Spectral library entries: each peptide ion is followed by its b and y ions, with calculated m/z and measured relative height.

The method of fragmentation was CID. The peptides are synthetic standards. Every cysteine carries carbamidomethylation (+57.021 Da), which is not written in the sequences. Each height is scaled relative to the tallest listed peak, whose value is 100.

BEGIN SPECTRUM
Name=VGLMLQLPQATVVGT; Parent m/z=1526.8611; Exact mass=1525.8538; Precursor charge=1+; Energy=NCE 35
         m/z      int (%)   Annotation
    514.3058            1           b5
    642.3643            4           b6
    675.3672            1           y7
    755.4484           21           b7
    772.4199           49           y8
    852.5012            2           b8
    885.5040            8           y9
    980.5598            8           b9
   1013.5626            4          y10
   1051.5969           29          b10
   1126.6466            2          y11
   1152.6445           17          b11
   1251.7130           49          b12
   1257.6871            2          y12
   1350.7814          100          b13
   1370.7712            1          y13
   1407.8029           43          b14
   1427.7926            2          y14
END SPECTRUM

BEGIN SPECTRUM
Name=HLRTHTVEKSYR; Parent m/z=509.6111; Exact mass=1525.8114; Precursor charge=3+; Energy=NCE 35
         m/z      int (%)   Annotation
    175.1190            6           y1
    204.1293            1         b3++
    251.1503           18           b2
    277.1583            3         y4++
    323.1826           28         b5++
    338.1823            3           y2
    341.6796            3         y5++
    373.7065           54         b6++
    391.2138           17         y6++
    407.2514            8           b3
    423.2407           47         b7++
    425.2143           42           y3
    441.7376           51         y7++
    487.7620           36         b8++
    510.2671            9         y8++
    551.8094           18         b9++
    553.3093           37           y4
    595.3254            5        b10++
    638.8415           29        y10++
    645.3580           25           b5
    676.8571            9        b11++
    682.3519           77           y5
    695.3835          100        y11++
    746.4056            4           b6
    781.4203           38           y6
    845.4741            8           b7
    882.4680           11           y7
    974.5167            8           b8
   1019.5269            1           y8
   1120.5746            3           y9
END SPECTRUM

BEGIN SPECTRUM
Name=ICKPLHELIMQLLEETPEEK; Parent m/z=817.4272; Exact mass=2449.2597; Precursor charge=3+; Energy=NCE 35
         m/z      int (%)   Annotation
    250.1385            1         b4++
    251.6290            1         y4++
    274.1220            3           b2
    276.1554            5           y2
    375.2100            1         b6++
    402.2169            2           b3
    405.1980            2           y3
    431.1954            3         y7++
    487.7375            2         y8++
    496.2733            6         b8++
    499.2697            2           b4
    502.2508           53           y4
    544.2795            3         y9++
    552.8154           10         b9++
    603.2985           30           y5
    608.3088            3        y10++
    612.3538            3           b5
    618.3356           14        b10++
    673.8290            5        y11++
    682.3649           23        b11++
    730.3711            6        y12++
    732.3410           23           y6
    738.9069           87        b12++
    749.4127            3           b6
    795.4489          100        b13++
    859.9702           47        b14++
    861.3836           54           y7
    878.4553            4           b7
    924.4915           60        b15++
    975.0154           89        b16++
    976.5059           38        y16++
    991.5394            6           b8
   1023.5417            3        b17++
   1087.5518           20           y9
   1088.0631           20        b18++
   1089.0797           17        y18++
   1104.6234           18           b9
   1152.5844           12        b19++
   1215.6104            7          y10
   1235.6639            3          b10
   1346.6508            7          y11
   1363.7225            1          b11
   1459.7349            1          y12
   1476.8065            1          b12
   1572.8190            1          y13
   1718.9332            1          b14
END SPECTRUM